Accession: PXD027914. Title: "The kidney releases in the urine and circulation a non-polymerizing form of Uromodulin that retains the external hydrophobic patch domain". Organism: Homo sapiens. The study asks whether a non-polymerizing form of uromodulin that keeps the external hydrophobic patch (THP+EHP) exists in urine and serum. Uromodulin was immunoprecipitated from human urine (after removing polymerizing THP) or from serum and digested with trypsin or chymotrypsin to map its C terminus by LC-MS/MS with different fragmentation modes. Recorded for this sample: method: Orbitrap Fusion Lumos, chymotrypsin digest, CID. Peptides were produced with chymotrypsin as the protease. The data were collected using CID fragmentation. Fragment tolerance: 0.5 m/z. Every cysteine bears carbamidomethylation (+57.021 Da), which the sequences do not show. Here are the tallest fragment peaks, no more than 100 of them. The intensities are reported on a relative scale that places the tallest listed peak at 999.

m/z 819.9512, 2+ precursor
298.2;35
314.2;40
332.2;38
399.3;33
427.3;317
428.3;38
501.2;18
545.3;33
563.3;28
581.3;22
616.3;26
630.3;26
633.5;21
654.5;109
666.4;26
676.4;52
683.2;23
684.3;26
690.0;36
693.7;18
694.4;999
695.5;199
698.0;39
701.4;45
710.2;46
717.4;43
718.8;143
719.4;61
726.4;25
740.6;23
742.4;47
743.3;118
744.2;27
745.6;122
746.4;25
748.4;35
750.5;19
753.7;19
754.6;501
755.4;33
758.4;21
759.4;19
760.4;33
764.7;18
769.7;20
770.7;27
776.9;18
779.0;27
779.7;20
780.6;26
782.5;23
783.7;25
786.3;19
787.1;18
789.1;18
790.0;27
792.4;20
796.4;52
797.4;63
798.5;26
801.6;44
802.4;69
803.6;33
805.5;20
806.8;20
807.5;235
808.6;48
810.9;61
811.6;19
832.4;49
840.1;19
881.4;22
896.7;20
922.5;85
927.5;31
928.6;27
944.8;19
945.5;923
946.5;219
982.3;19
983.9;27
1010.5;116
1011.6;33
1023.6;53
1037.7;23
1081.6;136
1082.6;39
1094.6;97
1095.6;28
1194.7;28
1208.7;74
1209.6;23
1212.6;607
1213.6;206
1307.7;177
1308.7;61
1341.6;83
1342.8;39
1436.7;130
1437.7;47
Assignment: LALEPGILDTANVEAL
Conf.: 99%
Modifications: none; Chemical formula: C73H123N17O25; Protein match: Vasorin (VASN, Q6EMK4); Residues: 182-197
Assignments: 694.4 is b7; 945.5 is y9; 1212.6 is y12; 427.3 is b4; 807.5 is b8; 946.5 is y9 isotope; 1213.6 is y12 isotope; 695.5 is b7 isotope; 1307.7 is b13; 1436.7 is b14; 1094.6 is b11; 922.5 is b9; 1341.6 is y13; 1208.7 is b12; 1308.7 is b13 isotope; 1023.6 is b10; 676.4 is b7-18; 832.4 is y8; 808.6 is b8 isotope; 717.4 is y7; 314.2 is y3-18; 1342.8 is y13 isotope; 332.2 is y3; 428.3 is b4 isotope; 298.2 is b3; 399.3 is a4; 545.3 is y5; 927.5 is y9-18; 563.3 is b6-18; 1194.7 is y12-18; 1095.6 is b11 isotope; 666.4 is a7; 616.3 is y6; 1209.6 is b12 isotope; 581.3 is b6